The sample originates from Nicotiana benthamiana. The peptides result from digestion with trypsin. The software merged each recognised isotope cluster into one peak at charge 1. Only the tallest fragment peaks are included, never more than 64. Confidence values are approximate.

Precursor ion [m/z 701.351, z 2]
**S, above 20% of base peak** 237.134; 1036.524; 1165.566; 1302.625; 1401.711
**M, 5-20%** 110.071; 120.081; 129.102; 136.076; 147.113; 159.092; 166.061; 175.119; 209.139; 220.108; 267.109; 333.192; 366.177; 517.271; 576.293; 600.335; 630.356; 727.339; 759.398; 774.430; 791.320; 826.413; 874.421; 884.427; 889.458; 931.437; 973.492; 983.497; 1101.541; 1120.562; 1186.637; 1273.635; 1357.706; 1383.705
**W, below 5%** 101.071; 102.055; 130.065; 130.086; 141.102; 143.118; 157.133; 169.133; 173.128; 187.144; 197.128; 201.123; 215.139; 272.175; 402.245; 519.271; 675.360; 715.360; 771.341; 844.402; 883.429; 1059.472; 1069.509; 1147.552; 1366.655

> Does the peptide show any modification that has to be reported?
Nope.

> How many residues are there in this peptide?
Length: 11 residues.

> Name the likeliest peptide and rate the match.
1) VHEFDVVGWWK: 99%

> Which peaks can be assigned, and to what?
1302.625 = y10 | 1165.566 = y9 | 237.134 = b2 | 1036.524 = y8 | 120.081 = immonium F | 159.092 = immonium W | 366.177 = b3 | 110.071 = immonium H | 333.192 = y2 | 147.113 = y1 | 129.102 = y1-18 | 826.413 = b7 | 576.293 = y4 | 209.139 = a2 | 889.458 = y7 | 774.430 = y6 | 267.109 = int(HE) | 727.339 = b6 | 1069.509 = b9 | 675.360 = y5 | 883.429 = b8 | 130.086 = y1-17 | 519.271 = y3 | 1147.552 = y9-18 | 102.055 = immonium E

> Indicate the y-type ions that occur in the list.
y1, y2, y3, y4, y5, y6, y7, y8, y9 and y10.